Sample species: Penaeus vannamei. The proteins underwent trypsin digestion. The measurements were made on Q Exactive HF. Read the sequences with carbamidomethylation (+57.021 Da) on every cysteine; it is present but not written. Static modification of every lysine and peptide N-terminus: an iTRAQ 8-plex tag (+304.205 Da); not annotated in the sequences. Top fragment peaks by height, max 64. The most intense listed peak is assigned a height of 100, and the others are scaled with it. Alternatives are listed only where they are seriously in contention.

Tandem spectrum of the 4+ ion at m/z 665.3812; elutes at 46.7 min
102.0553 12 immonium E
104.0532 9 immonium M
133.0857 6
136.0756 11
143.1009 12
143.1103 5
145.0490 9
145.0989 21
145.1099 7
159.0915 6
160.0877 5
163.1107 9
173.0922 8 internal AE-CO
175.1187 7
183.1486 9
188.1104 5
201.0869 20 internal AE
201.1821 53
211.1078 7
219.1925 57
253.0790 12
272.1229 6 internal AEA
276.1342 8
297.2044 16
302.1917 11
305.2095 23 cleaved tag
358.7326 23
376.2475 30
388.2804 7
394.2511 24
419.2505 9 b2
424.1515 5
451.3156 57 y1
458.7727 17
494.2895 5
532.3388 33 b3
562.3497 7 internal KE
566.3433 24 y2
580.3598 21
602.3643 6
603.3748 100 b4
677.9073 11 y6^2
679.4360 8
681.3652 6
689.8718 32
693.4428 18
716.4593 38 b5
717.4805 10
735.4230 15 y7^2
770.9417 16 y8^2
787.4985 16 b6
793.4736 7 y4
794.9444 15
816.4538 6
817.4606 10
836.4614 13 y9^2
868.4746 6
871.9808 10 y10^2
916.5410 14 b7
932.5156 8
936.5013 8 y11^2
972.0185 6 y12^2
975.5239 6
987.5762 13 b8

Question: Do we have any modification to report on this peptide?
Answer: None.

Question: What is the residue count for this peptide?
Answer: Residues: 17.

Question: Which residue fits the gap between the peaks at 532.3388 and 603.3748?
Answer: It works out to 71.0360, which fits alanine (A) (residue mass 71.0371).

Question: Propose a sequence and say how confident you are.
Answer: GGLAIAEAMADKENLDK (0.99)

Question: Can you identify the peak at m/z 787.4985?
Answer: At m/z 787.4985 the ion is b6, which denotes the first 6 residues (GGLAIA), charge 1+.

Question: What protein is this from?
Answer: Ran-GTPase activating protein 1 C-terminal domain-containing protein (C7M84_001272, A0A3R7PR40), residues 291 to 307.